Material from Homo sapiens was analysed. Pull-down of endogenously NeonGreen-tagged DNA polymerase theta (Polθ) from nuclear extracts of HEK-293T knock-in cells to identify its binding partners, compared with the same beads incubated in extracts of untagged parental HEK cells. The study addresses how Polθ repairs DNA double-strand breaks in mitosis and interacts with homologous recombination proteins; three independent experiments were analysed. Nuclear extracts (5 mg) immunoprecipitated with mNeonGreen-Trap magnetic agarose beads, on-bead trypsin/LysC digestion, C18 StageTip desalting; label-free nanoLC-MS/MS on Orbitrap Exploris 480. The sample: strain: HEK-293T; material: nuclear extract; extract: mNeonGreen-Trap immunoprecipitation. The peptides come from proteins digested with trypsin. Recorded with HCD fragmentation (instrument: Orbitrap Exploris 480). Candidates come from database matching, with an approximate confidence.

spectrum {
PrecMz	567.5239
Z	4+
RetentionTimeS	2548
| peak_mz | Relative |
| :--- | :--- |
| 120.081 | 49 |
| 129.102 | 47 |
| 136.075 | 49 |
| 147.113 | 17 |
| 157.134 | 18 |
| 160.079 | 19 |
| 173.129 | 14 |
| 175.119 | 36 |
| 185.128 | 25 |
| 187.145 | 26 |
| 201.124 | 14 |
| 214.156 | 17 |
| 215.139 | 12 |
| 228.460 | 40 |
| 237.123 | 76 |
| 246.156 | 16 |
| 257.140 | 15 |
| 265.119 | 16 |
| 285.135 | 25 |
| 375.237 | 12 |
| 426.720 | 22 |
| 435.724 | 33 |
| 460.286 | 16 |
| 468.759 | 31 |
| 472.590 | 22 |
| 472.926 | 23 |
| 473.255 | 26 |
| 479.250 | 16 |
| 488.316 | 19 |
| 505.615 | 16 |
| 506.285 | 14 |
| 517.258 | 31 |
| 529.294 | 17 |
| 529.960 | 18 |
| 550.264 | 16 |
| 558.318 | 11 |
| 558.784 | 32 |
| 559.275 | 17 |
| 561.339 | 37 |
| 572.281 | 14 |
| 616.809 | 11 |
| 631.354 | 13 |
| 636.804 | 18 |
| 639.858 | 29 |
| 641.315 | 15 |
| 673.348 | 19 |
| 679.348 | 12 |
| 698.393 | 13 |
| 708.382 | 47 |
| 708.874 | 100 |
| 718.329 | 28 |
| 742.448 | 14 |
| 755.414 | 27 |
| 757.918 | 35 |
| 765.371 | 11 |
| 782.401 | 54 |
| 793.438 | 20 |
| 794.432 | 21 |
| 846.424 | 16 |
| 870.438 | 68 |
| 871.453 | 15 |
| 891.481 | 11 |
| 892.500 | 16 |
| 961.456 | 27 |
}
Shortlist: {"MTITEQKYEGEYRYVNSR": "90%"}
Molecular formula: C98H151N27O33S
Calculated monoisotopic mass: 2266.0688 Da
Error: -1.0 ppm
Share of listed intensity explained: 15%
Cleavages seen: 8 of 17
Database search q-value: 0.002
Organism: Homo sapiens
Measured neutral mass: 2266.066 Da
Residues whose order the peaks leave open: M1-I3, T4-E5, Q6-K7, G10-E11, R13-S17
Fragment matches: 175.119 -> y1+; 794.432 -> y6+; 479.250 -> y7++; 572.281 -> y9++; 636.804 -> y10++; 718.329 -> y11++; 846.424 -> y13++; 961.456 -> y15++; 641.315 -> y15+++; 136.075 -> Y immonium